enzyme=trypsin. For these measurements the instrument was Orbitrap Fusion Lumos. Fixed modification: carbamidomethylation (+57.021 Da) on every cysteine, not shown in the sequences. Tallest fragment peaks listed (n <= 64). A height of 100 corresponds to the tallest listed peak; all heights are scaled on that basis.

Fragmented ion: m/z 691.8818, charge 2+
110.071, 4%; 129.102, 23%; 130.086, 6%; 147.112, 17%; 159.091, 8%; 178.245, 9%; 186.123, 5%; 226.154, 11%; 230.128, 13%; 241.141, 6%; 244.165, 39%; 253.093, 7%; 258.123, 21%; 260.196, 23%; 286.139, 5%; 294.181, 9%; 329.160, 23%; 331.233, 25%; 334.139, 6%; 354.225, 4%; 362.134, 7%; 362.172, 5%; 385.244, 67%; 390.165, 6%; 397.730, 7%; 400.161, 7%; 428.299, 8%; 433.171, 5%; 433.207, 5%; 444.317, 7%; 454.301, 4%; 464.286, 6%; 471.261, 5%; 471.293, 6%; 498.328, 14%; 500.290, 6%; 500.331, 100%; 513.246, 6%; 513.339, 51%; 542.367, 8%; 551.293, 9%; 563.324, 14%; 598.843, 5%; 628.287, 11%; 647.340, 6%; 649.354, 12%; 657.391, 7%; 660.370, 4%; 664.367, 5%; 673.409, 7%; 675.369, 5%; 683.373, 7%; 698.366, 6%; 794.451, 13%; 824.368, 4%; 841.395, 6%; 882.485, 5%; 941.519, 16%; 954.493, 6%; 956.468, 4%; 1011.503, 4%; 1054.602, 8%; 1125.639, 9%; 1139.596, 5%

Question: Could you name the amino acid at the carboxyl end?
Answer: K, lysine.

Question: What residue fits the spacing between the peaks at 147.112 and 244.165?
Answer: Between the peaks lies a gap of 97.053, matching proline (P), for which the residue mass is 97.053.

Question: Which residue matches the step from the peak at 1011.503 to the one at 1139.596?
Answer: Difference 128.093, in line with lysine (K) (residue mass 128.095).

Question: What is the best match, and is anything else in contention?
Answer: WAALFHDIGKPK 99%

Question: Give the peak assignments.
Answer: 244.165 (y2) | 329.160 (b3) | 129.102 (y1-H2O) | 258.123 (b2) | 147.112 (y1) | 941.519 (y8) | 563.324 (y10²⁺) | 794.451 (y7) | 230.128 (a2) | 226.154 (y2-H2O) | 1125.639 (y10) | 159.091 (Imm-W) | 1054.602 (y9) | 542.367 (y5) | 657.391 (y6) | 397.730 (y7²⁺) | 400.161 (int(FHD)) | 683.373 (prec-NH3²⁺) | 130.086 (y1-NH3) | 513.246 (int(LFHD)) | 841.395 (b7) | 598.843 (y11²⁺) | 1139.596 (b10) | 471.261 (y8²⁺) | 286.139 (int(DIG)) | 110.071 (Imm-H) | 1011.503 (b9)

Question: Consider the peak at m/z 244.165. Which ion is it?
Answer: m/z 244.165: y2, the last 2 residues (PK), charge 1+.

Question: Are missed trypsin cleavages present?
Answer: There are none.

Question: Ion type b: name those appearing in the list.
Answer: b2, b3, b7, b9 and b10.